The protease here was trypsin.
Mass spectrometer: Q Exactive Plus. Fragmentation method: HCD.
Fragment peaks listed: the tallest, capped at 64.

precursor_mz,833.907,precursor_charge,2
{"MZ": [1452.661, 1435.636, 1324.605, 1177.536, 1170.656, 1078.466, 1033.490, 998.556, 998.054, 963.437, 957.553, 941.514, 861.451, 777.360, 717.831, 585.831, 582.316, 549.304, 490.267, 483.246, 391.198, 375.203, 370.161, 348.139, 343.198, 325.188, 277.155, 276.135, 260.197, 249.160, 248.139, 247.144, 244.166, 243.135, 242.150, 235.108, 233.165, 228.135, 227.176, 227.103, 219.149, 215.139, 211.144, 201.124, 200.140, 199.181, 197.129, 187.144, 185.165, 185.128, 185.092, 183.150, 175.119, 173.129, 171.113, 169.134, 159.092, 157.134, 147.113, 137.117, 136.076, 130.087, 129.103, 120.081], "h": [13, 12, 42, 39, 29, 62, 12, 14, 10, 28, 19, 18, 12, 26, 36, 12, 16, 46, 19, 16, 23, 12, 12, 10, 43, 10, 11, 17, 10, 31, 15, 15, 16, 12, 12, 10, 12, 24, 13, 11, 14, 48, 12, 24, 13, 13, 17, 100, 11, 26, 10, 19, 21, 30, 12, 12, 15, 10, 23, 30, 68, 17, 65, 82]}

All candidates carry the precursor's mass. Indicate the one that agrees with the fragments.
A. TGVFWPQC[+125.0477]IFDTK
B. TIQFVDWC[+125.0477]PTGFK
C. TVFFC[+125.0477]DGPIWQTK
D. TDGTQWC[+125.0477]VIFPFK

TIQFVDWC[+125.0477]PTGFK, option B. b and y ions matched to peaks: 1 for A, 11 for B, 2 for C and 1 for D.

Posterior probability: 90%
Matched peaks: 187.144 (a2) | 120.081 (Imm-F) | 129.103 (y1-H2O) | 1078.466 (y8) | 215.139 (b2) | 549.304 (y5) | 343.198 (b3) | 1324.605 (y10) | 1177.536 (y9) | 717.831 (y11-H2O 2+) | 963.437 (y7) | 777.360 (y6) | 147.113 (y1) | 490.267 (b4) | 130.087 (y1-NH3) | 276.135 (internal-QF) | 197.129 (b2-H2O) | 159.092 (Imm-W) | 247.144 (internal-FV) | 248.139 (internal-QF-CO) | 219.149 (internal-FV-CO) | 1452.661 (y11) | 242.150 (internal-IQ) | 375.203 (internal-QFV) | 1435.636 (y11-NH3) | 277.155 (y2-NH3) | 325.188 (b3-H2O)